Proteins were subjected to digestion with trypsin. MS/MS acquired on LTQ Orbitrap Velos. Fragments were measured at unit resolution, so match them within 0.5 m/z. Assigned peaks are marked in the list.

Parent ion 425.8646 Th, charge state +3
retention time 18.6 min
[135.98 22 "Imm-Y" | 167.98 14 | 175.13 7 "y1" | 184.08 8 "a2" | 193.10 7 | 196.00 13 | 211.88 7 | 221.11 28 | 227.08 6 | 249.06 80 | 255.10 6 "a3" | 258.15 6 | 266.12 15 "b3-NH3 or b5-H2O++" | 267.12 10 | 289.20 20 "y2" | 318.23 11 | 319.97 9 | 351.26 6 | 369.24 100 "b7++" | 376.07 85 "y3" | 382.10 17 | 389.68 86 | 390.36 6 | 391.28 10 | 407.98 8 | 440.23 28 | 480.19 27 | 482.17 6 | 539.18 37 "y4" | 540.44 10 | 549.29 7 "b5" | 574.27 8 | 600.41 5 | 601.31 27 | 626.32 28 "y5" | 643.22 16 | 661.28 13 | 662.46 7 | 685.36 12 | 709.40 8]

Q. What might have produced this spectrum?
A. NPAEHTSYSNR
Match probability: 0.99
Runners-up: none

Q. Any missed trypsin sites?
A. It has none.

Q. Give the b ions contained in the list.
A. b5 and b7.

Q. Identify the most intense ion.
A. The ion observed at m/z 369.24 is b7++. It represents the first 7 residues (NPAEHTS), charge 2+.